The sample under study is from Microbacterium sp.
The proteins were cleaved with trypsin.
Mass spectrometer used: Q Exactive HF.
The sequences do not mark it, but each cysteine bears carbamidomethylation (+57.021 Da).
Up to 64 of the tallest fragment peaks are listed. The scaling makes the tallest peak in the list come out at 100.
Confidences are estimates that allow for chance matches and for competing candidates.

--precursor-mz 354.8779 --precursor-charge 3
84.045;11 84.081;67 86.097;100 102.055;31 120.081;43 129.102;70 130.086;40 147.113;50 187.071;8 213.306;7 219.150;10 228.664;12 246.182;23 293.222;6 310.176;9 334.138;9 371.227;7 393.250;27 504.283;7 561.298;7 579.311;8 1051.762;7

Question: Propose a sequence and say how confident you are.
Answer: LKELGEFVK 99%

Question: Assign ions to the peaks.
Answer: 147.11: y1, 246.18: y2, 393.25: y3, 579.31: y5, 371.23: b3, 129.10: y1-H2O, 130.09: y1-NH3, 504.28: y4-H2O, 561.30: y5-H2O, 187.07: internal GE, 334.14: internal GEF, 84.05: Imm-E-H2O, 84.08: Imm-K-NH3, 86.10: Imm-L/I, 102.06: Imm-E, 120.08: Imm-F

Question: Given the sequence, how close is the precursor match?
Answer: Error in ppm: -0.2 (calculated m/z 354.8780).

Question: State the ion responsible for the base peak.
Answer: That's Imm-L/I at m/z 86.097, in other words the immonium ion of leucine or isoleucine.